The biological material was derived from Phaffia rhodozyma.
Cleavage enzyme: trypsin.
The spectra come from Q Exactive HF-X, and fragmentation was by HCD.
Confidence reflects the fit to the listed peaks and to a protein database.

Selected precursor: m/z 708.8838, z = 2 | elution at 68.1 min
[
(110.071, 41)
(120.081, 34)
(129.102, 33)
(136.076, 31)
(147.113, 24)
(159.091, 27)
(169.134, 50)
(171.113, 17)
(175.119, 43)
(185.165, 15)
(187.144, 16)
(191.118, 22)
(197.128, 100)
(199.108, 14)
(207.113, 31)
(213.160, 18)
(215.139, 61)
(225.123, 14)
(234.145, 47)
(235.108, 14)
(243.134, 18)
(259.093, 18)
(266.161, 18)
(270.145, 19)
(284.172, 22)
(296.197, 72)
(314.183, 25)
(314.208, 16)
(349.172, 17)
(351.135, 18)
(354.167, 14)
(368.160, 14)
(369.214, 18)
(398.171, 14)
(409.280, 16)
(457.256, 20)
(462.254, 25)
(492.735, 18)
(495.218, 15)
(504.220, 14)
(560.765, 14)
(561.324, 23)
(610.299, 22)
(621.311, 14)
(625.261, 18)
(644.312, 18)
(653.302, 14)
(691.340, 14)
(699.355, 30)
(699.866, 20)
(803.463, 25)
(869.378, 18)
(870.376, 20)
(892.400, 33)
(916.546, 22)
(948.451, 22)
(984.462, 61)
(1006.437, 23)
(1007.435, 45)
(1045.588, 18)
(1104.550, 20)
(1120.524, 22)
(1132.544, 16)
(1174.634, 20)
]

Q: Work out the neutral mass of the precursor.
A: Evaluating 2 × (m/z − 1.00728) gives 1415.753 Da.

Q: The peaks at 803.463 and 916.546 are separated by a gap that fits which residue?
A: Between the peaks lies a gap of 113.083, matching leucine or isoleucine (L/I), for which the residue mass is 113.084.

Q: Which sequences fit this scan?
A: ELEELK(gg)VLDSK (0.99)

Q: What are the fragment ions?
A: y1 (147.113), y2 (234.145), y3 (349.172), y4 (462.254), y5 (561.324), y6 (803.463), y7 (916.546), y8 (1045.588), y9 (1174.634), b2 (243.134), y1-H2O (129.102), b2-H2O (225.123), b3-H2O (354.167), a2 (215.139)

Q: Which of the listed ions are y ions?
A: y1, y2, y3, y4, y5, y6, y7, y8 and y9.

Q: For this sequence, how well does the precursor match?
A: Error +1.6 ppm vs. calculated m/z 708.8827.